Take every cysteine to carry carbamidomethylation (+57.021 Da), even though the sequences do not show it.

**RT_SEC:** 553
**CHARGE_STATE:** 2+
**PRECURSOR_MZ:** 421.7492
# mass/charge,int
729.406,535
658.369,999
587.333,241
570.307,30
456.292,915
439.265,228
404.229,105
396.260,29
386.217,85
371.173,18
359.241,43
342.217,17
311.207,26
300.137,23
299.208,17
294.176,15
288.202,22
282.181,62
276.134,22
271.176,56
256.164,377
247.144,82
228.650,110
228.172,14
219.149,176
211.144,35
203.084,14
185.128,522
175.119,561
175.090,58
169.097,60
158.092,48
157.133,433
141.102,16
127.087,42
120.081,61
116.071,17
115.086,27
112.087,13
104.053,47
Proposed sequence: LAAMPALR [0.99]
Mods: none | Precursor error: -0.6 ppm | Matched intensity: 88% | Cleavages seen: 7 of 7 | Residues whose order the peaks leave open: none
Fragment assignments:
y1: 175.119
y2: 288.202
y3: 359.241
y4: 456.292
y4^2: 228.650
y5: 587.333
y6: 658.369
y7: 729.406
b2: 185.128
b3: 256.164
y1-NH3: 158.092
y2-NH3: 271.176
y3-NH3: 342.217
y4-NH3: 439.265
y5-NH3: 570.307
a2: 157.133
a3: 228.172
internal PA-CO: 141.102
internal PA: 169.097
internal AM-CO: 175.090
internal AM: 203.084
internal PAL: 282.181
internal AMP: 300.137
internal AAMP: 371.173
imm(M): 104.053
imm(R-NH3): 112.087

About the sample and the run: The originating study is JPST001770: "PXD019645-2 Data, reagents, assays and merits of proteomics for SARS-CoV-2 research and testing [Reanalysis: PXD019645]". Protein digestion was performed with trypsin. MS/MS acquired on Orbitrap Fusion Lumos.